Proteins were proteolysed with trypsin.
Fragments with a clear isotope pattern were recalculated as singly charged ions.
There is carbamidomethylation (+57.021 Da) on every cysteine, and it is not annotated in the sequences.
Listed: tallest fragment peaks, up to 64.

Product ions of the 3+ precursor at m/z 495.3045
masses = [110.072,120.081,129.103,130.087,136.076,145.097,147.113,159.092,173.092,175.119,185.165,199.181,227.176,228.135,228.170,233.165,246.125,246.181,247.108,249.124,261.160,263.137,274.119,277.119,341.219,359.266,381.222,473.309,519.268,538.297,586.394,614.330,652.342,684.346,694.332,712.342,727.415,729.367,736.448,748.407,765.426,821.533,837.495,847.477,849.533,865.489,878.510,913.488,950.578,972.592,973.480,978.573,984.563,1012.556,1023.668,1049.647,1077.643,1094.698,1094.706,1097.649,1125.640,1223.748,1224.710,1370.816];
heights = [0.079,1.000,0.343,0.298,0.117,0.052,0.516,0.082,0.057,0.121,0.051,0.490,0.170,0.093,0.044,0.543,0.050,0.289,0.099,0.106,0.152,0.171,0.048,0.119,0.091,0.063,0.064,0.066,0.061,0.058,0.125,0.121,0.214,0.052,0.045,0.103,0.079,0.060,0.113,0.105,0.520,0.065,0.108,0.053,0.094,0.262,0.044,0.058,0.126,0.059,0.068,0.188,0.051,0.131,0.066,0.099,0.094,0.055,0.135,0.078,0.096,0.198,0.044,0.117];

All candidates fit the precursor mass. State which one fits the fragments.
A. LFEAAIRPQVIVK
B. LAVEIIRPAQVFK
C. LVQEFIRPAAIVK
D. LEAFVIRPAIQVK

Answer A: LFEAAIRPQVIVK. Number of matched b and y ions: 10 for A, 3 for B, 6 for C and 4 for D.

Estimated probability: 99%
Marked peaks:
  120.081 immonium F
  129.103 y1-H2O+
  130.087 y1-NH3+
  147.113 y1+
  228.170 y2-H2O+
  233.165 a2+
  246.181 y2+
  261.160 b2+
  341.219 int QVI
  359.266 y3+
  586.394 y5+
  1023.668 y9+
  1094.706 y10+
  1097.649 a10+
  1125.640 b10+
  1223.748 y11+
  1370.816 y12+